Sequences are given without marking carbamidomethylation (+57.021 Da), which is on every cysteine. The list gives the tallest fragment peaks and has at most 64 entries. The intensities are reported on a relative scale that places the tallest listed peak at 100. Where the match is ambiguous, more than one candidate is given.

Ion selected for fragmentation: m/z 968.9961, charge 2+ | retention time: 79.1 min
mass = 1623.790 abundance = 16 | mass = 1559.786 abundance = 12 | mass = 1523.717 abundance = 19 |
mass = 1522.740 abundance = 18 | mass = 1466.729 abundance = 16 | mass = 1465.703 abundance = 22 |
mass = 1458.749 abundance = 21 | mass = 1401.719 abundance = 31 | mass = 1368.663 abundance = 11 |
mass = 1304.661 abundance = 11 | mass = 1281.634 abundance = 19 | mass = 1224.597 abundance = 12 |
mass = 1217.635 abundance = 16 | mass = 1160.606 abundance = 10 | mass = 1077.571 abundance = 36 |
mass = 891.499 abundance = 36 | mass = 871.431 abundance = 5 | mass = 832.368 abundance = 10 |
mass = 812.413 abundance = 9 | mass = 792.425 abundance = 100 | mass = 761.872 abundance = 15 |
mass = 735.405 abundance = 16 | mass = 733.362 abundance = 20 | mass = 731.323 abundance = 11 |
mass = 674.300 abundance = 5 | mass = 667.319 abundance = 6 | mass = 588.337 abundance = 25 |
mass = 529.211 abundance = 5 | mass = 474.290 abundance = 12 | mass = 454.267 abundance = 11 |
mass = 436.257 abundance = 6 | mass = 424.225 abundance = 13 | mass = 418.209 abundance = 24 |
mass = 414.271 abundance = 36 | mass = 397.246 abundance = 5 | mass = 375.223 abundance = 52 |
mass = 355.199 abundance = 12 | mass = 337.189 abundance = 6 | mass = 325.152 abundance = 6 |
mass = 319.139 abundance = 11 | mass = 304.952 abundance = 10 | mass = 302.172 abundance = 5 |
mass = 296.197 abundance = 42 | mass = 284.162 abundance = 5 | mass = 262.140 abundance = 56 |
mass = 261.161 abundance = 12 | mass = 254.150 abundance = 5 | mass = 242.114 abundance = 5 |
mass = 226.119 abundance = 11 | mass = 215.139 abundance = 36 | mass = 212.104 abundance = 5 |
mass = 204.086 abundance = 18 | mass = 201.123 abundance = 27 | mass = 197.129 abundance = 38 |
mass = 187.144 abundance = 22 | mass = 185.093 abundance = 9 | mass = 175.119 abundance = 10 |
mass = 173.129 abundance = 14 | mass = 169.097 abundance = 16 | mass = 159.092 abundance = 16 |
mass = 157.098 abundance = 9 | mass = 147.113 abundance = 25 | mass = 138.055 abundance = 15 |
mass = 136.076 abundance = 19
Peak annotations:
147.11  y1
262.14  y2
375.22  y3
474.29  y4
588.34  y5
735.41  y6
792.43  y7
891.50  y8
1077.57  y9
1224.60  y10
1281.63  y11
1368.66  y12
1465.70  y13
733.36  y13^2
1522.74  y14
761.87  y14^2
1623.79  y15
215.14  b2
1160.61  y10-CH4SO
1217.64  y11-CH4SO
1304.66  y12-CH4SO
1401.72  y13-CH4SO
1559.79  y15-CH4SO
197.13  b2-H2O
296.20  b3-H2O
397.25  b4-H2O
454.27  b5-H2O
187.14  a2
157.10  internal VG
173.13  internal TV-CO
185.09  internal PS
201.12  internal TV
242.11  internal GPS
284.16  internal TVT-H2O
302.17  internal TVT
319.14  internal GFN
355.20  internal VTGP
418.21  internal VGFN
674.30  internal PSGM[+15.9949]WV
159.09  imm. W
Possible sequences:
1. LTVTGPSGM[+15.9949]WVGFNVIDK (near certain, 99%)
PTMs: oxidation on M9
Chemical formula: C88H137N21O26S
Theoretical neutral mass: 1935.9764 Da
Mass error: +0.6 ppm

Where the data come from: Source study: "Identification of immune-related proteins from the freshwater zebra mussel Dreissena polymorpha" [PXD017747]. Taxon: Dreissena polymorpha. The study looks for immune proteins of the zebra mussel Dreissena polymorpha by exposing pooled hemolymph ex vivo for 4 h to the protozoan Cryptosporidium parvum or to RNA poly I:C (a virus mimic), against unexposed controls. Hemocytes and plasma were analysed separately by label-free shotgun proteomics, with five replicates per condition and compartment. Digested with trypsin. Run on Q Exactive HF.